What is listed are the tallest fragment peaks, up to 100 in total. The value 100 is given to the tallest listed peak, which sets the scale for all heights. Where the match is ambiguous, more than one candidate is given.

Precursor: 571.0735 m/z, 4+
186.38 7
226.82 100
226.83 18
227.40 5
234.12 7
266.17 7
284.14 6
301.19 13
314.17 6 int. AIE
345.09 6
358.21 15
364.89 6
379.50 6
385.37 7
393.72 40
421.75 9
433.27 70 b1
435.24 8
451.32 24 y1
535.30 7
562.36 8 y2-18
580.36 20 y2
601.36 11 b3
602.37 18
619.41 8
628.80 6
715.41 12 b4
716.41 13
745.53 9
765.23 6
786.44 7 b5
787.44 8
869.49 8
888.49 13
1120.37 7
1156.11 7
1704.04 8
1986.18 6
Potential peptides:
* [TMTpro]-QPANATVTAIEMAVEK[TMTpro] | 90%
Modifications: a TMTpro tag on the N-terminus and a TMTpro tag on K16
Elemental formula: C87[13C]14H171N21[15N]4O31S
Matched intensity: 29%
Bonds covered: 6 of 15
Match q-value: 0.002
Measured neutral mass: 2280.265 Da
Residues whose order the peaks leave open: P2-A3, T6-V14

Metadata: The protease here was trypsin. Spectra were acquired on Orbitrap Fusion Lumos.